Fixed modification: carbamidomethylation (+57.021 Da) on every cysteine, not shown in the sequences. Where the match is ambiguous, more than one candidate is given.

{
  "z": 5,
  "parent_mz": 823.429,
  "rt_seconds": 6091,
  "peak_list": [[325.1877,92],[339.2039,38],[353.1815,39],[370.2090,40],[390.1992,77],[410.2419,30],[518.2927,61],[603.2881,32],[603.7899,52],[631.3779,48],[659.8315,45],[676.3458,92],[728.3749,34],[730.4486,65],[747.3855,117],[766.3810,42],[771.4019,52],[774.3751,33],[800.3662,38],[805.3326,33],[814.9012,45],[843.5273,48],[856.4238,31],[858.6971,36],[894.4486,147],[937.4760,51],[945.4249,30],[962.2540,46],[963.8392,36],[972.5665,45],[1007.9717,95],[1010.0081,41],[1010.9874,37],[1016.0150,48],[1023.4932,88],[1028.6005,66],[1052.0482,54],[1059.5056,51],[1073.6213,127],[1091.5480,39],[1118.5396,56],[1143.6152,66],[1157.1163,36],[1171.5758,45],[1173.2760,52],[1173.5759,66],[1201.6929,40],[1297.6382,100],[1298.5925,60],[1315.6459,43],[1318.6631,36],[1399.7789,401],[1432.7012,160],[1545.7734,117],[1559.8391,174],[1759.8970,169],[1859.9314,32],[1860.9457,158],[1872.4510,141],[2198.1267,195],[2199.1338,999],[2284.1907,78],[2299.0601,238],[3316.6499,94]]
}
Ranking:
1. GNVVNLSLGFSHPVDHQLPAGITAECPTQTEIVLKGADK (90%)
Modified residues: only the fixed ones; Molecular formula: C180H290N50O58S; Calculated monoisotopic mass: 4112.1001 Da; Matched intensity: 51%; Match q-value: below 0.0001
Fragment assignments: 339.20 internal QLP, 353.18 b4-NH3, 370.21 b4, 390.20 y4, 410.24 internal QLPA, 518.29 y5, 631.38 y6, 730.45 y7, 771.40 y22³⁺, 843.53 y8, 972.57 y9, 1016.02 y19²⁺, 1073.62 y10, 1091.55 y21-NH3²⁺, 1201.69 y11, 1399.78 y13, 1559.84 y14, 1759.90 y16, 1860.95 y17, 1872.45 y35²⁺, 2199.13 y21, 3316.65 y31
Further peaks fit a co-eluting peptide: VAGNISNRDMLGSMEFACAVAGAK [z=3] - 676.35 y7, 747.39 y8, 894.45 y9, 1023.49 y10, 1298.59 y13, 1315.65 b13, 2299.06 y22

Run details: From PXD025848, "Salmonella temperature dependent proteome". The specimen is from Salmonella enterica subsp. enterica serovar Typhimurium str. 14028S. The study examines how Salmonella Typhimurium adapts its proteome to growth outside the host, combining nutrient-rich (LB) or minimal (PCN) medium with growth temperatures from 8 °C to 37 °C. Whole-cell lysates of wild-type cultures at late-log phase were analysed by label-free quantification, with three biological replicates per condition. Each lower temperature was compared with 37 °C in the same medium. Conditions of this sample: strain: 14028s (NCTC 12023); genotype: wild type; material: whole cell lysate; treatment: growth temperature 20 °C; medium: LB medium. enzyme=trypsin. Instrument used: Q Exactive.